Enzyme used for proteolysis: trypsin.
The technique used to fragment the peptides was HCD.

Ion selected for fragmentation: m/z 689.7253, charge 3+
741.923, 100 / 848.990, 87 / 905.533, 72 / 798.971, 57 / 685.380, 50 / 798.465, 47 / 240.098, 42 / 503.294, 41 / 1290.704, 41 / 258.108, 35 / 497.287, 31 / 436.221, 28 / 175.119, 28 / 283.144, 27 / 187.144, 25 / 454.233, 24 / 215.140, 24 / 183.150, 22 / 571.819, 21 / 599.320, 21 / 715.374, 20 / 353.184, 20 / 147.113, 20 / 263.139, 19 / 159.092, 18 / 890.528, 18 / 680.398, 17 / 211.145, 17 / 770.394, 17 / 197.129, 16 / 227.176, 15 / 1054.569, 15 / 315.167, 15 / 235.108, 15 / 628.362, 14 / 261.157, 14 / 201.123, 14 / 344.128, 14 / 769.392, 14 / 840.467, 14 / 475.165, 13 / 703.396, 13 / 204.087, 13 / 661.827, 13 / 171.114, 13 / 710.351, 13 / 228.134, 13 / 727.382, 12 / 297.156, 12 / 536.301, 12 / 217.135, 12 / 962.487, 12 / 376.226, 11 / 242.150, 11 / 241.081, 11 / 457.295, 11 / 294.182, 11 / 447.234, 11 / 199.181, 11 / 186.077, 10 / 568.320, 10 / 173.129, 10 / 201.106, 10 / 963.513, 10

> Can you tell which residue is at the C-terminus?
R, arginine.

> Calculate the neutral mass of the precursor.
2066.154 Da, i.e. (m/z − 1.00728) × 3.

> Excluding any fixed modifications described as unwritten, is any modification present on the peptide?
No, there is none to report.

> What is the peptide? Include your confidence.
EQLTLLNLASLRPDAAVSR
Assignment confidence: 99%
Other possibilities: -

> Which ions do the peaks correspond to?
171.114  internal AV
173.129  internal SL-CO
175.119  y1
187.144  internal LT-CO
197.129  internal LT-H2O
199.181  internal LL-CO
201.123  internal SL
215.140  internal LT
227.176  internal LL
228.134  internal LN
240.098  b2-H2O
241.081  b2-NH3
242.150  internal QL
258.108  b2
353.184  b3-H2O
454.233  b4-H2O
503.294  y5
536.301  y10++
571.819  y11++
628.362  y12++
680.398  b6-H2O
685.380  y13++
715.374  y7
741.923  y14++
798.465  y15++
798.971  y15++ iso1
848.990  y16++
905.533  y17++
1054.569  y10-NH3

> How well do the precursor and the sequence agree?
Theoretical m/z = 689.7234, thus error = +2.7 ppm.

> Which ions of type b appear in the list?
b2.